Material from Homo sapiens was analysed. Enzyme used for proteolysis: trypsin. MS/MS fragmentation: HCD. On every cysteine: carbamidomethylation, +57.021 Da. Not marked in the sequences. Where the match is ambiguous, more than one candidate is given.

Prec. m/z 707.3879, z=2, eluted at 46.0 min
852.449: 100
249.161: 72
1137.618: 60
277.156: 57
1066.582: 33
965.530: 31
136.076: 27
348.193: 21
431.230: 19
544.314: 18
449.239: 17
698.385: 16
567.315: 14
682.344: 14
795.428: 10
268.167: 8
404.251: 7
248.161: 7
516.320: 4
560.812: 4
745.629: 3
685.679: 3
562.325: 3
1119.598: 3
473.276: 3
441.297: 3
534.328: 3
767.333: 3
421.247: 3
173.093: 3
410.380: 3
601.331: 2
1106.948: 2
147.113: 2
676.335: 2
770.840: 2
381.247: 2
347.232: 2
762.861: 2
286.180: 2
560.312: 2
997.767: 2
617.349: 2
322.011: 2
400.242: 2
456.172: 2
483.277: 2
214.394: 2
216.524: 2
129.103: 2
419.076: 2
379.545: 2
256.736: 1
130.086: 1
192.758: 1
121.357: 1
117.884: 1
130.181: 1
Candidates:
1. YLATIGIDYGVTK, 99%
PTMs: none
Error: +4.3 ppm
Share of listed intensity explained: 89%
Backbone bonds with an ion: 11 of 12
Source protein: DnaJ homolog subfamily C member 27 (DNAJC27, Q9NZQ0)
Marked peaks: y1-H2O (129.103); y1-NH3 (130.086); Y immonium (136.076); y1 (147.113); AT internal (173.093); y2 (248.161); a2 (249.161); b2 (277.156); y3 (347.232); b3 (348.193); y4 (404.251); a4 (421.247); b4-H2O (431.230); b4 (449.239); a5 (534.328); b5-H2O (544.314); y11-H2O++ (560.312); b5 (562.325); y5 (567.315); b6-H2O (601.331); y6 (682.344); precursor-H2O++ (698.385); y7 (795.428); y8 (852.449); y9 (965.530); y10 (1066.582); y11-H2O (1119.598); y11 (1137.618)